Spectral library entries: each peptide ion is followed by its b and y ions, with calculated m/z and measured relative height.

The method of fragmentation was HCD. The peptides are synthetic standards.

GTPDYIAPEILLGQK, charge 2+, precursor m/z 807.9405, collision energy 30
147.1128	10	y1
332.1928	9	y3
371.1561	4	b4
445.2769	10	y4
534.2195	8	b5
558.3610	8	y5
647.3035	4	b6
671.4450	5	y6
728.9059	25	y13²⁺
897.5404	100	y8
968.5775	84	y9
1081.6616	32	y10
1359.7518	9	y12

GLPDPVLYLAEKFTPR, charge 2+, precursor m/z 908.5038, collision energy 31
171.1128	5	b2
175.1190	5	y1
268.1656	3	b3
272.1717	14	y2
373.2194	13	y3
383.1925	2	b4
480.2453	2	b5
520.2878	15	y4
562.8086	4	y9²⁺
579.3137	6	b6
619.3506	12	y10²⁺
648.3828	21	y5
668.8848	3	y11²⁺
692.3978	5	b7
717.4112	100	y12²⁺
774.9247	8	y13²⁺
777.4254	19	y6
823.4510	81	y14²⁺
848.4625	49	y7
855.4611	3	b8
879.9931	2	y15²⁺
961.5466	50	y8
1124.6099	78	y9
1237.6940	47	y10
1336.7623	11	y11
1433.8151	42	y12
1548.8420	10	y13
1645.8948	7	y14

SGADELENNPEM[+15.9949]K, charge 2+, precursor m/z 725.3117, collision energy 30
145.0608	29	b2
147.1128	12	y1
216.0979	23	b3
294.1482	33	y2
331.1248	37	b4
423.1908	6	y3
460.1674	25	b5
495.7317	2	y8²⁺
520.2436	100	y4
573.2515	14	b6
634.2865	22	y5
702.2941	7	b7
748.3294	42	y6
816.3370	3	b8
877.3720	67	y7
930.3799	8	b9
990.4561	50	y8
1119.4987	15	y9
1234.5256	15	y10